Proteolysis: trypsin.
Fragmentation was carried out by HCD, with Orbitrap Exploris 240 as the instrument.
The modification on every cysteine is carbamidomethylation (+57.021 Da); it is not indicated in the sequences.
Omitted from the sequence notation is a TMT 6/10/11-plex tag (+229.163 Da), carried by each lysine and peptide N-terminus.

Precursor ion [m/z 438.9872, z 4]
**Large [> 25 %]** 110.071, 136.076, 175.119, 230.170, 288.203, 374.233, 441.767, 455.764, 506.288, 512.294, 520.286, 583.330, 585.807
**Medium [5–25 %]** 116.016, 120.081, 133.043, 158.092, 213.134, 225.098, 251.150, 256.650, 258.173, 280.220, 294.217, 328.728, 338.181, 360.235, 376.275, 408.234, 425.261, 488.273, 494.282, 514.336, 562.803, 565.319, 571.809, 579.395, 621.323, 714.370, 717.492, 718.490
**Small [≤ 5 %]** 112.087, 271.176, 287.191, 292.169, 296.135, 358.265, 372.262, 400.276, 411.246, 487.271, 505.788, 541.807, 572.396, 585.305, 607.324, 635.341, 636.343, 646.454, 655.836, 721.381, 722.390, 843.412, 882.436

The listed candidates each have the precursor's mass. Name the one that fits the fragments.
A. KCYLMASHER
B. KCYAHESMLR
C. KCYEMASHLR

The peptide is KCYEMASHLR (C).

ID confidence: 0.99
Fragment annotation: {"Imm-H": 110.071, "Imm-R-NH3": 112.087, "Imm-C(cam)": 133.043, "Imm-Y": 136.076, "y1-NH3": 158.092, "y1": 175.119, "y3(2+)": 213.134, "int(SH)": 225.098, "tag ion": 230.170, "int(HL)": 251.150, "y4(2+)": 256.650, "y2-NH3": 271.176, "y2": 288.203, "y5(2+)": 292.169, "b1(2+)": 294.217, "int(ASH)": 296.135, "int(SHL)": 338.181, "b2(2+)": 374.233, "y3-NH3": 408.234, "y3": 425.261, "b3(2+)": 455.764, "y4-H2O": 494.282, "y4": 512.294, "b4(2+)": 520.286, "y5-H2O": 565.319, "y5": 583.330, "b5(2+)": 585.807, "b6(2+)": 621.323, "b7-H2O(2+)": 655.836, "y6": 714.370, "y7": 843.412}